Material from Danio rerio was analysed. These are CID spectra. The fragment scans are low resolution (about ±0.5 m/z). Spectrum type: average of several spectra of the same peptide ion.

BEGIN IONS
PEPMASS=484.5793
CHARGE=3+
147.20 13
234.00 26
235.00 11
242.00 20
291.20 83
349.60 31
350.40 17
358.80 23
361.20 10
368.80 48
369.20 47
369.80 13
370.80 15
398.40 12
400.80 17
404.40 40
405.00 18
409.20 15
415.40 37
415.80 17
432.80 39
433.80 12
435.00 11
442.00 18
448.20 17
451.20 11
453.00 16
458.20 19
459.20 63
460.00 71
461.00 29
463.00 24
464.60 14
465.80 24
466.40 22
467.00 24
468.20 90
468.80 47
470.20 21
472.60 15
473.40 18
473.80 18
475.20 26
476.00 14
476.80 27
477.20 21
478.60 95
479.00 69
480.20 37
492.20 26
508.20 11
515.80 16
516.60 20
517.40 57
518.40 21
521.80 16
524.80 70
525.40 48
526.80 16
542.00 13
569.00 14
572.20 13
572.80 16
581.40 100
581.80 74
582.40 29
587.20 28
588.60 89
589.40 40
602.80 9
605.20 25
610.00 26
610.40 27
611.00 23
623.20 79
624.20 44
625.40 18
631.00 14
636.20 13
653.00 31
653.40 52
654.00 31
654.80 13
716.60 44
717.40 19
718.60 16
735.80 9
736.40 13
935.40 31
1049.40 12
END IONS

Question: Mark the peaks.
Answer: [(147.20, "y1 +K"), (291.20, "y3 +GS"), (404.40, "y4 +L"), (517.40, "y5 +L"), (588.60, "y6 +A"), (716.60, "y7 +Q"), (358.80, "y7++"), (415.40, "y8++ +L"), (492.20, "b5"), (623.20, "b6 +M"), (736.40, "b7 +L"), (368.80, "b7++"), (432.80, "b8++ +Q"), (935.40, "b9 +A"), (468.20, "b9++"), (581.40, "b11++ +LL"), (610.00, "b12++ +G"), (653.40, "b13++ +S"), (605.20, "b6-H2O"), (479.00, "p-H2O+++"), (518.40, "y5 iso1"), (589.40, "y6 iso1"), (717.40, "y7 iso1")]

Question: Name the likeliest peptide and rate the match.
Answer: MSADSMLQALLGSK
Assignment confidence: secure

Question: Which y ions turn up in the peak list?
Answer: y1, y3, y4, y5, y6, y7 and y8.

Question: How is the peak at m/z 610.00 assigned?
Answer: Peak m/z 610.00 -> b12++: the first 12 residues (MSADSMLQALLG), charge 2+.